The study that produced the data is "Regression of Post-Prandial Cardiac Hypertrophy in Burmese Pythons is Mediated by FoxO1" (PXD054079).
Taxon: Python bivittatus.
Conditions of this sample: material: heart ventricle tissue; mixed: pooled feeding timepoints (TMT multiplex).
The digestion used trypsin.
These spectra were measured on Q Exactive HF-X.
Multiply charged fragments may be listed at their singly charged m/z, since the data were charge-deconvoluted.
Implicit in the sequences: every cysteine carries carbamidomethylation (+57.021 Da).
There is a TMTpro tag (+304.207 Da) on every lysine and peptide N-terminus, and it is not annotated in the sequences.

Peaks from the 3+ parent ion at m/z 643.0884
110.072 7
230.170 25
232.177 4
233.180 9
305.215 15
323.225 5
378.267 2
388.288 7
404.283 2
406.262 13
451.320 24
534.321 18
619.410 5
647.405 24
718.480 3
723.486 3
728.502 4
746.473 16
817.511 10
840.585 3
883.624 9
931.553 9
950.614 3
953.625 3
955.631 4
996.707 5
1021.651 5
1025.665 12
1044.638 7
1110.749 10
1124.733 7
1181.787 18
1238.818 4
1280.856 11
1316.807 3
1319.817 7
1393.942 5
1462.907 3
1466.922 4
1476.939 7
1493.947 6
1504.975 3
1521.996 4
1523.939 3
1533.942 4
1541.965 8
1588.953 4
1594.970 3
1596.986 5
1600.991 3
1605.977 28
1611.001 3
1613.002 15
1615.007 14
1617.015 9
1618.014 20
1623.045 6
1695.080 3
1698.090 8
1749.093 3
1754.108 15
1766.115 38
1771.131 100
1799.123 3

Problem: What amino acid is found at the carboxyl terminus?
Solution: Lysine [K].

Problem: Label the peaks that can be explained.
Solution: y1 451.32 | y2 883.62 | y3 996.71 | y4 1110.75 | y5 1181.79 | y6 1280.86 | y7 1393.94 | y8 1522.00 | b1 406.26 | b2 534.32 | b3 647.41 | b4 746.47 | b5 817.51 | b6 931.55 | b7 1044.64 | b8 1476.94 | y8-NH3 1504.98 | a1 378.27 | a3 619.41 | a4 718.48 | intact tag 305.22

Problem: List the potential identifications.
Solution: TQLVANLKK
Estimated probability: 99%

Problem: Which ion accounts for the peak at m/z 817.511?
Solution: The annotation at m/z 817.511 is b5, which stands for the first 5 residues (TQLVA), charge 1+.

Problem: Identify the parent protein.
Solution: Aspartate aminotransferase (GOT2, A0A9F2R7H5), residues 350 to 358.